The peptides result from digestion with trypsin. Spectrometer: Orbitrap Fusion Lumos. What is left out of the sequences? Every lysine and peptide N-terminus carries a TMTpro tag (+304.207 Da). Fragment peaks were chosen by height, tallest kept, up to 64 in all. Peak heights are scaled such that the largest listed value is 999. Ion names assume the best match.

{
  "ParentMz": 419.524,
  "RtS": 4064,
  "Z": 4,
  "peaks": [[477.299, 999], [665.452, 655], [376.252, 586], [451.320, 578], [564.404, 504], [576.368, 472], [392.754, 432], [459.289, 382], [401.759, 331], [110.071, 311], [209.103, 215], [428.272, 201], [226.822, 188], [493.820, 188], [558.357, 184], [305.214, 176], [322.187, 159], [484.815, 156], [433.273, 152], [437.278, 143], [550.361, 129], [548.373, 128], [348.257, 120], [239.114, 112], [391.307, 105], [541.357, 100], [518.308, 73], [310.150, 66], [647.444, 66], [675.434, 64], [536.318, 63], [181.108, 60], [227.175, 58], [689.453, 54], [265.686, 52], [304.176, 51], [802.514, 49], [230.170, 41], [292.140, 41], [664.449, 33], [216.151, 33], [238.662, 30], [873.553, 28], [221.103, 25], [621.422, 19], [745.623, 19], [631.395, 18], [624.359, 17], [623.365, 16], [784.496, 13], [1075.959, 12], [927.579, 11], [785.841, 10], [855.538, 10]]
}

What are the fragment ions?
y1+ (451.320); y2+ (564.404); y3+ (665.452); y4+ (802.514); y4++ (401.759); y5+ (873.553); y5++ (437.278); y6++ (493.820); y7++ (550.361); b1+ (376.252); b2+ (477.299); b3+ (576.368); b4+ (689.453); y3-H2O+ (647.444); y4-H2O+ (784.496); y4-H2O++ (392.754); y5-H2O+ (855.538); y5-H2O++ (428.272); y6-H2O++ (484.815); y7-H2O++ (541.357); b2-H2O+ (459.289); b3-H2O+ (558.357); a1+ (348.257); a3+ (548.373); AH-CO internal (181.108); AH internal (209.103); HT-H2O internal (221.103); IL internal (227.175); HT internal (239.114); AHT-H2O internal (292.140); AHT internal (310.150); LAH internal (322.187); immonium H (110.071); tag ion (305.214)

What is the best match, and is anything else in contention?
ATVILAHTIK
Confidence: confident, 99%
Could also be: none

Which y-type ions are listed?
y1, y2, y3, y4, y5, y6 and y7.

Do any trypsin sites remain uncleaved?
No missed cleavages.

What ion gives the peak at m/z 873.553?
The annotation at m/z 873.553 is y5+, which stands for the last 5 residues (AHTIK), charge 1+.

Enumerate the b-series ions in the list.
b1, b2, b3 and b4.